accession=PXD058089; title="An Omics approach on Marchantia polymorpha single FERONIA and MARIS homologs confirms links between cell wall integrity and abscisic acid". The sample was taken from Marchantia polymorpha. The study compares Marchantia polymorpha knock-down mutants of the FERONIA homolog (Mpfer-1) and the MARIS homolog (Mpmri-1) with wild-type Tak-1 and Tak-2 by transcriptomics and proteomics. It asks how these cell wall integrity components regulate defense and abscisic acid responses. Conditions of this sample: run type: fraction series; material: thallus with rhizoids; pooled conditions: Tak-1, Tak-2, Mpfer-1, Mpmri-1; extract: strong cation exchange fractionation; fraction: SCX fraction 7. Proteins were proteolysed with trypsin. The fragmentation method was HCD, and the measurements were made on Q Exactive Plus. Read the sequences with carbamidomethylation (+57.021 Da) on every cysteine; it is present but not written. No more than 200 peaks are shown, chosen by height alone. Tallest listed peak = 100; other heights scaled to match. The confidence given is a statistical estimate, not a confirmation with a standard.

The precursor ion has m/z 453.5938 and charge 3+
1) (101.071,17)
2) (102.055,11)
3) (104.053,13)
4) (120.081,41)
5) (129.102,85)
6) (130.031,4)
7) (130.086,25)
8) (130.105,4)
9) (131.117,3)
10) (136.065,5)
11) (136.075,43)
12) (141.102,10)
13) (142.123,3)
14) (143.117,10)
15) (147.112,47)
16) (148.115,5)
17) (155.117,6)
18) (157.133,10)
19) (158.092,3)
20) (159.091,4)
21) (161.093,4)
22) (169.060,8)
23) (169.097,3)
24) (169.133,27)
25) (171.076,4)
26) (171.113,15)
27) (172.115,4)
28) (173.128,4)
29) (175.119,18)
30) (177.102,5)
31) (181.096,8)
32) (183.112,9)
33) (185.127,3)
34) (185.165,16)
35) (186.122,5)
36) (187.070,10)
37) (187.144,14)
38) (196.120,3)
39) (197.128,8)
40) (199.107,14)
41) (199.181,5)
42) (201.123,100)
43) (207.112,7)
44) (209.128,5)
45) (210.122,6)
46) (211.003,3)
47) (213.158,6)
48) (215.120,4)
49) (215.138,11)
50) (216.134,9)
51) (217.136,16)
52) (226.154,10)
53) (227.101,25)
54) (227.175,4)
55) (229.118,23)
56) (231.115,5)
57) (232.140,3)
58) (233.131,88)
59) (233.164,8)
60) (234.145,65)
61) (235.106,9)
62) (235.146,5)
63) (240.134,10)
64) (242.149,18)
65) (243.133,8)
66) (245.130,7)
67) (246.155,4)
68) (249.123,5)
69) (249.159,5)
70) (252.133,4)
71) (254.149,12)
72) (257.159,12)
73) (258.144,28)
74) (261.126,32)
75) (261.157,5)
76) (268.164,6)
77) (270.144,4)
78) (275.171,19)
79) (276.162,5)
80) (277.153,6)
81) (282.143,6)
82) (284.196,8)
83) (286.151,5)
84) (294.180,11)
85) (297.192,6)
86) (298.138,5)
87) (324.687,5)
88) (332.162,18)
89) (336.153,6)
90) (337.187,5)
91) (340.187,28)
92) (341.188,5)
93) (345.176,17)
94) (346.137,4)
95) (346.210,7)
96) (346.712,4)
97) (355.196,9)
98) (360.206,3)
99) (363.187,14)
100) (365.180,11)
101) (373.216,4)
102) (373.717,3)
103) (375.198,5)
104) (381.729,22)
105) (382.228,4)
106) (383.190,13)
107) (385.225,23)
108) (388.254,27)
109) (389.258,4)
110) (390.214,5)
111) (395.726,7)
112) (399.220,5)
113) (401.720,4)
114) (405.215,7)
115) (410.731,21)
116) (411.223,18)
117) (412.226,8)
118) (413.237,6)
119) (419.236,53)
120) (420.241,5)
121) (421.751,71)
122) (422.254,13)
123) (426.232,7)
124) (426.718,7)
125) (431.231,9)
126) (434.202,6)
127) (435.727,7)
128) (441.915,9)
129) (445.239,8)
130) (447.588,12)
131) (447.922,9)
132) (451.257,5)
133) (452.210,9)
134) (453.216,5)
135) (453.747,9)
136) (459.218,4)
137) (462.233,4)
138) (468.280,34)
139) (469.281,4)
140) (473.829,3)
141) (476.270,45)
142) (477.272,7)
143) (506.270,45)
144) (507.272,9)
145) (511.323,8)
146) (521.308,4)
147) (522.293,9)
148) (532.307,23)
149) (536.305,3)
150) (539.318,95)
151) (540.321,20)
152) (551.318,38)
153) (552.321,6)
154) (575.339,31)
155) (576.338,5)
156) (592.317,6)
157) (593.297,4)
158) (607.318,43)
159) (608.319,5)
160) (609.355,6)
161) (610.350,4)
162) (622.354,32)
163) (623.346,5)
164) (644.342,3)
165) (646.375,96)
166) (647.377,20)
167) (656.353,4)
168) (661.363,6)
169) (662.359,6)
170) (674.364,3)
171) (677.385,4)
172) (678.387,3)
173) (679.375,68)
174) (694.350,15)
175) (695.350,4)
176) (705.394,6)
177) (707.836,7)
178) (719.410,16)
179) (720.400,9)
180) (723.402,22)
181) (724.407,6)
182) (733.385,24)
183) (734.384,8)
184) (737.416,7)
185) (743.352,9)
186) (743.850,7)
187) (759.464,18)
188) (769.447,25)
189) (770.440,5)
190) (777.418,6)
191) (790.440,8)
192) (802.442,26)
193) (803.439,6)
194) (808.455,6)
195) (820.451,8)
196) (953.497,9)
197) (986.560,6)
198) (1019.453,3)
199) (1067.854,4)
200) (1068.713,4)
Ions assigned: y1 147.112 | y2 275.171 | y3 388.254 | y4 551.318 | y4²⁺ 276.162 | y5 622.354 | y6 723.402 | y7 820.451 | y7²⁺ 410.731 | b2 226.154 | b3 355.196 | b4 468.280 | b5 539.318 | b7 737.416 | b8 808.455 | y1-H2O 129.102 | y1-NH3 130.086 | y2-H2O 257.159 | y2-NH3 258.144 | y6-H2O 705.394 | y7-H2O 802.442 | y9-H2O 986.560 | b2-NH3 209.128 | b3-H2O 337.187 | b3-H2O²⁺ 169.097 | b4-NH3 451.257 | b5-H2O 521.308 | b5-NH3 522.293 | b5-H2O²⁺ 261.157 | b7-H2O 719.410 | b7-H2O²⁺ 360.206 | b8-H2O 790.440 | b8-H2O²⁺ 395.726 | b9-H2O 953.497 | a5 511.323 | p-H2O³⁺ 447.588 | internal APT-H2O 252.133 | internal APT 270.144 | internal TAY 336.153 | internal PEL 340.187 | internal YLQ 405.215 | internal PELA 411.223 | Q immonium 101.071 | E immonium 102.055 | Y immonium 136.075 | y1-H2O 13C 130.105 | y1 13C 148.115 | internal PEL 13C 341.188 | y3 13C 389.258 | internal PELA 13C 412.226 | p-H2O³⁺ 13C 447.922 | b4 13C 469.281 | b5 13C 540.321 | y4 13C 552.321 | y6 13C 724.407 | y7-H2O 13C 803.439
Candidates, best first:
1. KPELAPTAYLQK | 99%
PTMs: none | Monoisotopic mass: 1357.7606 Da | Explained intensity: 32% | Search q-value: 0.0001 | Neutral mass: 1357.760 Da